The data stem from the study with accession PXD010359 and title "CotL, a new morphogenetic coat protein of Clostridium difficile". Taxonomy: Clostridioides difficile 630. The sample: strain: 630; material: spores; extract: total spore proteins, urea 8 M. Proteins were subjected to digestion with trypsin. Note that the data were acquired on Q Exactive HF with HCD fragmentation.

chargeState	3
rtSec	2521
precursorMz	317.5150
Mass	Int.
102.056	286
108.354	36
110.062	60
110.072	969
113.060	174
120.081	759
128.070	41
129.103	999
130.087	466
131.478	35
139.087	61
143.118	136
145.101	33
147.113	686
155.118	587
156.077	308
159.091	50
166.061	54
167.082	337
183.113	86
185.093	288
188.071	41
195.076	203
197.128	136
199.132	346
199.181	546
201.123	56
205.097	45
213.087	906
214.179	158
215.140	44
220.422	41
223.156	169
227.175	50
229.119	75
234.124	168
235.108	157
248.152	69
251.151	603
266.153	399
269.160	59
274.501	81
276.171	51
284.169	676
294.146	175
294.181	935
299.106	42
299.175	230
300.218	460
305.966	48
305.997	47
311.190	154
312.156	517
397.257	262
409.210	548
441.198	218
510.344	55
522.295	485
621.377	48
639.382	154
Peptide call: [+26.0157]-EGVEILHK (probable)
Mods: an acetaldehyde adduct on the N-terminus | Matched intensity: 47% | Cleavages seen: 6 of 7 | Source protein: (R)-2-hydroxy-4-methylpentanoate CoA-transferase (hadA, Q5U921) | Residues: 79-86 | Residues the ladder does not order: E1-G2
Fragment annotation: 147.113 [y1], 284.169 [y2], 397.257 [y3], 199.132 [y3^2], 510.344 [y4], 639.382 [y5], 213.087 [b2], 312.156 [b3], 441.198 [b4], 129.103 [y1-H2O], 130.087 [y1-NH3], 621.377 [y5-H2O], 311.190 [y5-H2O^2], 195.076 [b2-H2O], 294.146 [b3-H2O], 128.070 [a1], 185.093 [a2], 102.056 [E immonium], 110.072 [H immonium]